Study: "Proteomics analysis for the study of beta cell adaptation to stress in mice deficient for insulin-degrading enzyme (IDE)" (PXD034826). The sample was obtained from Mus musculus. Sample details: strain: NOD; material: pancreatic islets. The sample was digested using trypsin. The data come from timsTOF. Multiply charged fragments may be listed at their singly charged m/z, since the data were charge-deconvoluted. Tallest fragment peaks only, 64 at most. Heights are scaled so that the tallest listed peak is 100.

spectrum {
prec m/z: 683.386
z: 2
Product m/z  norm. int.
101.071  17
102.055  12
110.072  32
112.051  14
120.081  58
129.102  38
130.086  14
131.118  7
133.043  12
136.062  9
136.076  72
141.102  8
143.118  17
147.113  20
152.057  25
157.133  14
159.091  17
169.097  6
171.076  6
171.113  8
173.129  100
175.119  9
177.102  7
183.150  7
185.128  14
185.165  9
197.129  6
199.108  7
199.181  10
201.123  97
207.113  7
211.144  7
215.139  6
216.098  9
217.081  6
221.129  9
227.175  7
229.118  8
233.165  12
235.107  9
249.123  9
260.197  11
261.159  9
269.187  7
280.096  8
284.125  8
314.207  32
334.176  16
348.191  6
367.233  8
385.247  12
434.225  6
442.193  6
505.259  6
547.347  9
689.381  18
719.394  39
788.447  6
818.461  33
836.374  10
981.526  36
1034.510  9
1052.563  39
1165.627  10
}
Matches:
- SLIAYVGDSTVLK	high, 99%
Mods: none; Calculated monoisotopic mass: 1364.7551 Da; Intensity explained: 58%; Cleavages seen: 8 of 12; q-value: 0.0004; From protein: Embigin (Emb, P21995); Taxon: Mus musculus; Measured neutral mass: 1364.757 Da
Assignments: y1-H2O 129.102 | y1-NH3 130.086 | immonium Y 136.076 | y1 147.113 | int. IA-CO 157.133 | a2 173.129 | int. IA 185.128 | int. LI-CO 199.181 | b2 201.123 | int. AY-CO 207.113 | int. LI 227.175 | int. AY 235.107 | y2 260.197 | b3 314.207 | int. AYV 334.176 | int. IAY 348.191 | b4-H2O 367.233 | b4 385.247 | y5 547.347 | y7 719.394 | y8 818.461 | y9 981.526 | y10 1052.563